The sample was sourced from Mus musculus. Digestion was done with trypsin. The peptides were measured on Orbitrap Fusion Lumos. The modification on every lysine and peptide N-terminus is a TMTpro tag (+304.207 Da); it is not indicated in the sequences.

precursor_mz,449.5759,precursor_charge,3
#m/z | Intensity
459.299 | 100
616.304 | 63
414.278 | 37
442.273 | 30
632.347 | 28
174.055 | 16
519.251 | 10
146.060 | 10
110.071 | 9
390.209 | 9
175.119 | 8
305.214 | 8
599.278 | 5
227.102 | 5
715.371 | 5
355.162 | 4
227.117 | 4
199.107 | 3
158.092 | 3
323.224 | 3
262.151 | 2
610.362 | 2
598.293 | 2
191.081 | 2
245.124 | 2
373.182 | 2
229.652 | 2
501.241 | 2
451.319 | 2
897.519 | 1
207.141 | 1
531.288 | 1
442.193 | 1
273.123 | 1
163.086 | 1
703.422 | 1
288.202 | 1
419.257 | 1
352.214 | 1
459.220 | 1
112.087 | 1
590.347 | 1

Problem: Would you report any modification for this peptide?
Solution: Yes. On the peptide: oxidation to kynurenine on W2.

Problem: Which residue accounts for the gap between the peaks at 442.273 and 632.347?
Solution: The spacing comes out at 190.074. That corresponds to tryptophan (W) with oxidation to kynurenine, residue mass 190.074.

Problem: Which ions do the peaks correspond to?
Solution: 175.119 [y1 +R] | 262.151 [y2 +S] | 390.209 [y3 +Q] | 519.251 [y4 +E] | 616.304 [y5 +P] | 715.371 [y6 +V] | 442.273 [b1 +H] | 632.347 [b2 +W[+3.9949]] | 158.092 [y1-NH3] | 245.124 [y2-NH3] | 373.182 [y3-NH3] | 501.241 [y4-H2O] | 598.293 [y5-H2O] | 599.278 [y5-NH3] | 414.278 [a1] | 703.422 [a3] | 199.107 [int PE-CO] | 227.102 [int PE] | 355.162 [int PEQ] | 442.193 [int PEQS] | 110.071 [imm(H)] | 112.087 [imm(R-NH3)] | 305.214 [tag ion]

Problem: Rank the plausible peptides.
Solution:
- HW[+3.9949]VPEQSR (0.90)

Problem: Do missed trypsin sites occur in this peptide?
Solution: Zero.

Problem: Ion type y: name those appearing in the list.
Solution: y1, y2, y3, y4, y5 and y6.